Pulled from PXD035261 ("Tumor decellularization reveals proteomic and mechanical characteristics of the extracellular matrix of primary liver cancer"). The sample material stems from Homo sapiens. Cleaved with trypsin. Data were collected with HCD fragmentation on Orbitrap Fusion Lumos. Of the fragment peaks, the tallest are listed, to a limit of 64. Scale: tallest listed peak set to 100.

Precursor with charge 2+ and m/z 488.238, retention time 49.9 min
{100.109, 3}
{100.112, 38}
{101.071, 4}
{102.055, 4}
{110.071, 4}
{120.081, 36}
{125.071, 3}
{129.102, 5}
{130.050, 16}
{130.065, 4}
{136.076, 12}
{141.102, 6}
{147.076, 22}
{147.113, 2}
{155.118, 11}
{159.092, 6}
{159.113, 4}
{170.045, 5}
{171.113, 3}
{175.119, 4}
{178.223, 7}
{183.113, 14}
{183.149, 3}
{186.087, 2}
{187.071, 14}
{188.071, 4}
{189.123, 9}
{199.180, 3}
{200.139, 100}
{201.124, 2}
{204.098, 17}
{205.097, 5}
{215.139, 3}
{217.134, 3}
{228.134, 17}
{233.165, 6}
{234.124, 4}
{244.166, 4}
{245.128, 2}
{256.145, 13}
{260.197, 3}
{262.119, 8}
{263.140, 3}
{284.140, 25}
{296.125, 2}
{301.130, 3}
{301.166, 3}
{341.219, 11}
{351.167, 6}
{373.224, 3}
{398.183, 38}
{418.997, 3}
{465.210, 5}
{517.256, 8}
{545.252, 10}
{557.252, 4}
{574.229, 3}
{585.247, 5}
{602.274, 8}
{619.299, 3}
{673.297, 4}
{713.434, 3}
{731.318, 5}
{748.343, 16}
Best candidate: NIPWNFGQ [0.98]
Modified residues: none; Formula: C46H62N12O12; Theoretical neutral mass: 974.4610 Da; Matched intensity: 63%; Bond coverage: 5 of 7; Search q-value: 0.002; Protein match: Protein-glutamine gamma-glutamyltransferase 2 (TGM2, P21980); Position in protein: 177-184; Specificity: one end was not made by the enzyme; Order not shown by the fragments: N1-I2, P3-W4
Annotation:
{100.109, 3} ?
{100.112, 38} ?
{101.071, 4} immonium Q
{102.055, 4} ?
{110.071, 4} ?
{120.081, 36} immonium F
{125.071, 3} ?
{129.102, 5} ?
{130.050, 16} y1-NH3+
{130.065, 4} ?
{136.076, 12} ?
{141.102, 6} ?
{147.076, 22} y1+
{147.113, 2} ?
{155.118, 11} ?
{159.092, 6} immonium W
{159.113, 4} ?
{170.045, 5} ?
{171.113, 3} ?
{175.119, 4} ?
{178.223, 7} ?
{183.113, 14} ?
{183.149, 3} ?
{186.087, 2} y2-H2O+
{187.071, 14} y2-NH3+
{188.071, 4} ?
{189.123, 9} ?
{199.180, 3} ?
{200.139, 100} a2+
{201.124, 2} ?
{204.098, 17} y2+
{205.097, 5} int. FG
{215.139, 3} ?
{217.134, 3} ?
{228.134, 17} b2+
{233.165, 6} ?
{234.124, 4} int. NF-CO
{244.166, 4} ?
{245.128, 2} ?
{256.145, 13} int. PW-CO
{260.197, 3} ?
{262.119, 8} int. NF
{263.140, 3} ?
{284.140, 25} int. PW
{296.125, 2} ?
{301.130, 3} int. WN
{301.166, 3} ?
{341.219, 11} ?
{351.167, 6} y3+
{373.224, 3} ?
{398.183, 38} int. PWN
{418.997, 3} ?
{465.210, 5} y4+
{517.256, 8} ?
{545.252, 10} int. PWNF
{557.252, 4} ?
{574.229, 3} ?
{585.247, 5} ?
{602.274, 8} int. PWNFG
{619.299, 3} ?
{673.297, 4} ?
{713.434, 3} ?
{731.318, 5} y6-NH3+
{748.343, 16} y6+